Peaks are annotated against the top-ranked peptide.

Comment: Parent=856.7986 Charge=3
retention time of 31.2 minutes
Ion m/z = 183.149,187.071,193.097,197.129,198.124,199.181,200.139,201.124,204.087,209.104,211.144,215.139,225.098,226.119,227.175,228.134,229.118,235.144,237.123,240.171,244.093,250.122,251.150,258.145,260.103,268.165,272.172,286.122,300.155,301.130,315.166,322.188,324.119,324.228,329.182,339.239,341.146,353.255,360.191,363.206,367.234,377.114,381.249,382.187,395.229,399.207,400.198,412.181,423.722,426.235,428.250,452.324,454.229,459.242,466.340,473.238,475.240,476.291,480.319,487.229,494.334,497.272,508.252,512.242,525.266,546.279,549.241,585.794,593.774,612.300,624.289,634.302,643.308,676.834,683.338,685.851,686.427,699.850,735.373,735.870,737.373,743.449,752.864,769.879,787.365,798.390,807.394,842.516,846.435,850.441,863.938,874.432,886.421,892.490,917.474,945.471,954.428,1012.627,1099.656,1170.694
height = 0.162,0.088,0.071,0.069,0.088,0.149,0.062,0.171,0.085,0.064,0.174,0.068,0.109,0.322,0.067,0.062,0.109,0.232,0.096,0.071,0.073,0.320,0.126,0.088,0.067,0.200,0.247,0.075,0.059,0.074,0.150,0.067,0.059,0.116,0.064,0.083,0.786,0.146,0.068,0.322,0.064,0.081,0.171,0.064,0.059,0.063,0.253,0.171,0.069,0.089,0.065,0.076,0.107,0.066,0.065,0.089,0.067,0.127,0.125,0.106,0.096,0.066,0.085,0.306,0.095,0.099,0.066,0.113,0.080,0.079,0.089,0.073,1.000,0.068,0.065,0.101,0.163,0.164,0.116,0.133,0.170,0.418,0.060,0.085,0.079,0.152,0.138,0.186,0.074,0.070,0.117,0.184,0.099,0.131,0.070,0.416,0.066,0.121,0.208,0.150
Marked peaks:
ion	m/z
y2+	250.122
y3+	363.206
y4+	476.291
y6+	686.427
y7+	743.449
y8+	842.516
y10+	1012.627
y11+	1099.656
y12+	1170.694
b3+	400.198
b4+	487.229
b5+	624.289
b6+	737.373
b7+	874.432
b8+	945.471
b8++	473.238
b10++	585.794
b11++	643.308
b12++	699.850
b13++	735.373
b15++	807.394
b16++	863.938
b3-H2O+	382.187
b11-H2O++	634.302
b14-H2O++	769.879
b15-H2O++	798.390
a2+	235.144
a7+	846.435
a8+	917.474
internal PL-CO	183.149
internal PQ-CO	198.124
internal LI-CO	199.181
internal DI-CO	201.124
internal HA	209.104
internal PL	211.144
internal HS	225.098
internal PQ	226.119
internal LI	227.175
internal DI	229.118
internal QD	244.093
internal HL	251.150
internal SGL	258.145
internal GPL	268.165
internal DIA	300.155
internal YH	301.130
internal LHA	322.188
internal PLI	324.228
internal IASG	329.182
internal PQD	341.146
internal LVGP	367.234
internal GPLI	381.249
internal APQD	412.181
internal PQDI	454.229
internal HSHL	475.240
internal PQDIA	525.266
internal PQDIAS	612.300
b13++ M+1	735.870
Best hit: VYHSHLHAPQDIASGLVGPLIICK
Probability: 99%
Modifications: none
Chemical formula: C117H186N32O31S
Theoretical neutral mass: 2567.3682 Da
Intensity explained: 71%
Cleavages seen: 18 of 23
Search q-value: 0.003
Order not shown by the fragments: V1-H3, P9-Q10, P19-L20, C23-K24

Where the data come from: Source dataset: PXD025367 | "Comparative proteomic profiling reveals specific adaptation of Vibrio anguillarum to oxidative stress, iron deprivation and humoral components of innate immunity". The sample: organism: Vibrio anguillarum. The digesting enzyme was trypsin. Fragmentation was carried out by HCD, with Q Exactive as the instrument.